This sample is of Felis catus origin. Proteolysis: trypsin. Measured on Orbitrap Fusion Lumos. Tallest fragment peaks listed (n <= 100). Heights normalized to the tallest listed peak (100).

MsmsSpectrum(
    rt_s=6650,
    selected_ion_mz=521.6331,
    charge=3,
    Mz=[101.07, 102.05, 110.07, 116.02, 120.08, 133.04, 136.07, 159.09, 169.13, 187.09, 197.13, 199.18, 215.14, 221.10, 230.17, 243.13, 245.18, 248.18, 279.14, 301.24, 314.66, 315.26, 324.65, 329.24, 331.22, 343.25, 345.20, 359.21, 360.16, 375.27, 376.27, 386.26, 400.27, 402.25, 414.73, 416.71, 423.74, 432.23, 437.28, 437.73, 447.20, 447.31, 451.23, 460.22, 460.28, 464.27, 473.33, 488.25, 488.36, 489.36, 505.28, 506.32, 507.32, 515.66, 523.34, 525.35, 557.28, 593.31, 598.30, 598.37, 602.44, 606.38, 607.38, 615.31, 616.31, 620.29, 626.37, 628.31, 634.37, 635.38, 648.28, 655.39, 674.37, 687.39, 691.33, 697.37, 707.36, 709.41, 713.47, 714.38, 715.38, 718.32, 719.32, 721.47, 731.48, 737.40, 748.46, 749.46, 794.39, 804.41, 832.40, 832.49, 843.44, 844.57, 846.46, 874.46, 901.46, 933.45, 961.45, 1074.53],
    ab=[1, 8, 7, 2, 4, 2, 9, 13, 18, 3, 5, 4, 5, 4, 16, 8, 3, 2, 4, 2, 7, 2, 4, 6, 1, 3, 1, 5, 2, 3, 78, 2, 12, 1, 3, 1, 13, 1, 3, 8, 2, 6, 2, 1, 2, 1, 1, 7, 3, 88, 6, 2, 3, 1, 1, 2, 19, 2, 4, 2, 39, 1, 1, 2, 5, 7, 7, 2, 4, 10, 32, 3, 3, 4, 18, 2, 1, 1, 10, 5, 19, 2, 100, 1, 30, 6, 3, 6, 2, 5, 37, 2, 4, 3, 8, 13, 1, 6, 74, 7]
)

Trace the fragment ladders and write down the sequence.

Precursor: m/z 521.6331; charge: 3+; neutral mass: 1561.877 Da.

y series, C-terminal residue first, counted from water plus a proton (19.018):
y1 376.27: +357.25 = K(+229.16)
y2 489.36: +113.09 = L/I
y3 602.44: +113.08 = L/I
y4 731.48: +129.04 = E
y5 844.57: +113.09 = L/I
Last y -> MH+ (whole peptide): 718.31 = a gap of unknown composition

The b ladder begins at 1.007 (a proton) and is read from the N-terminus:
b1 359.21: +358.20 = E with the terminal +229.16
b2 488.25: +129.04 = E
b3 648.28: +160.03 = C(+57.02)
b4 719.32: +71.04 = A
b5 832.40: +113.08 = L/I
b6 961.45: +129.05 = E
b7 1074.53: +113.08 = L/I
From the end of the b ladder to the whole peptide (MH+, less water): 470.34 = tentatively K(+229.16) + L/I, order unknown

The peptide matched here is [TMT6plex]-EEC[Carbamidomethyl]ALEIIK[TMT6plex]; its mass is calculated as 1561.879 Da. The ladders do not distinguish L from I.

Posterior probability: 99%
Annotated peaks: {"376.27": "y1", "489.36": "y2", "245.18": "y2²⁺", "602.44": "y3", "731.48": "y4", "844.57": "y5", "359.21": "b1", "488.25": "b2", "648.28": "b3", "719.32": "b4", "832.40": "b5", "961.45": "b6", "1074.53": "b7", "713.47": "y4-H2O", "331.22": "a1", "620.29": "a3", "691.33": "a4", "804.41": "a5", "933.45": "a6", "215.14": "int LE-CO", "243.13": "int LE", "102.05": "imm. E", "133.04": "imm. C(cam)", "230.17": "cleaved tag"}